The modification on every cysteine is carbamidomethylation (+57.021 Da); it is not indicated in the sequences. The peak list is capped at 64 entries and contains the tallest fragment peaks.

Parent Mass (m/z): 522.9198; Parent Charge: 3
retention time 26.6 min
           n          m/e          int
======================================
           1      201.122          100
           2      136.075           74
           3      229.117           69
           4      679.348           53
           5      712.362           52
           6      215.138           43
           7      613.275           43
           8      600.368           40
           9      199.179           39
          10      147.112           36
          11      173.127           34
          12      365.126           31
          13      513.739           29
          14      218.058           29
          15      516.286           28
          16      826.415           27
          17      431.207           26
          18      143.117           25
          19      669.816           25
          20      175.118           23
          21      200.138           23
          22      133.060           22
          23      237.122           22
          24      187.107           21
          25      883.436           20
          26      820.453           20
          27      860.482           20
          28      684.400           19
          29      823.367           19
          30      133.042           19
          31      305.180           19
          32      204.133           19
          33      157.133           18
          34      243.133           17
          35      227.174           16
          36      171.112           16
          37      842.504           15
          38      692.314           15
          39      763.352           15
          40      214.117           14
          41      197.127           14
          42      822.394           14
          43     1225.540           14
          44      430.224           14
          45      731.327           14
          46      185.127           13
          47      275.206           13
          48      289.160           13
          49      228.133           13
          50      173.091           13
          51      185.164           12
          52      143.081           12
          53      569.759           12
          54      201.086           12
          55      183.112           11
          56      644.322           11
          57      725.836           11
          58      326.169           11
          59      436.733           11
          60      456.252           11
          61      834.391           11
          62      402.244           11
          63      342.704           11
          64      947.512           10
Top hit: VEVTSDSHPFYTGK, probability 0.90
Chemical formula: C70H103N17O24
Monoisotopic mass: 1565.7362 Da
Explained intensity: 31%
Order taken from the database: V1-E2, V3-T4, S5-H8, P9-Y11
Assigned peaks:
136.075	imm. Y
147.112	y1
187.107	y2-NH3
201.122	a2
204.133	y2
229.117	b2
305.180	y3
569.759	y10++
613.275	b6-H2O
669.816	y12++
712.362	y6

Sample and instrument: Sample details: organism: mouse gut microbiome with Escherichia coli spike-in; material: feces peptides spiked with E. coli peptides; treatment: 13C-labeled E. coli peptide spike-in; dose: 50 atom% 13C. Digest: trypsin. Note that the data were acquired on Orbitrap Fusion with HCD fragmentation.